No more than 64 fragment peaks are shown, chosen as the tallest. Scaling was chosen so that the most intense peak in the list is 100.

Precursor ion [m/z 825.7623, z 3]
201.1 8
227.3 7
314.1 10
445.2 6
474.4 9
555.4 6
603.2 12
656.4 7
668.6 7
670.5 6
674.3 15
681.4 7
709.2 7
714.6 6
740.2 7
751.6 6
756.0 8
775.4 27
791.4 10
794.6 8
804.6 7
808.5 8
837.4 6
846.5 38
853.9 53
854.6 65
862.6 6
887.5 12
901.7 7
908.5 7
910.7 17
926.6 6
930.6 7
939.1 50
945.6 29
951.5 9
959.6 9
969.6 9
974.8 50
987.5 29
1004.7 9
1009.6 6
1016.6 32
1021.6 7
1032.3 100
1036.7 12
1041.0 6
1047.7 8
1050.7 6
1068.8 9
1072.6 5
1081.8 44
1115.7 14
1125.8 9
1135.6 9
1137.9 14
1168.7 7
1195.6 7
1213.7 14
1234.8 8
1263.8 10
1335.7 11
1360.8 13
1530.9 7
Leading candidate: EALVDAGIPVPEFVAVATAEGLER, carrying a sodium ion in place of a proton (+21.982 Da) at an undetermined site, probability 90%
Neutral mass: 2474.265 Da
Marked peaks:
201.1	b2
314.1	b3
474.4	y4
603.2	y5
674.3	y6
756.0	y14^2
775.4	y7
846.5	y8
853.9	y16^2
910.7	y17^2
939.1	y18^2
945.6	y9
974.8	y19^2
1016.6	y10
1032.3	y20^2
1072.6	y21-18^2
1081.8	y21^2
1115.7	y11
1195.6	b12-18
1213.7	b12
1360.8	b13
1530.9	b15

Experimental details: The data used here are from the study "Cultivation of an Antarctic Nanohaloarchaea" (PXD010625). The sample: run type: fraction series; organism: Candidatus Nanohaloarchaeum antarcticus with Halorubrum lacusprofundi (enrichment co-culture); material: cells (whole cell protein extract); extract: SDS-PAGE gel slice, in-gel trypsin digest; fraction: gel slice 52-95 kDa. The digesting enzyme was trypsin. Instrument | Orbitrap Fusion Lumos. Low-resolution MS/MS; allow 0.5 m/z on fragment masses.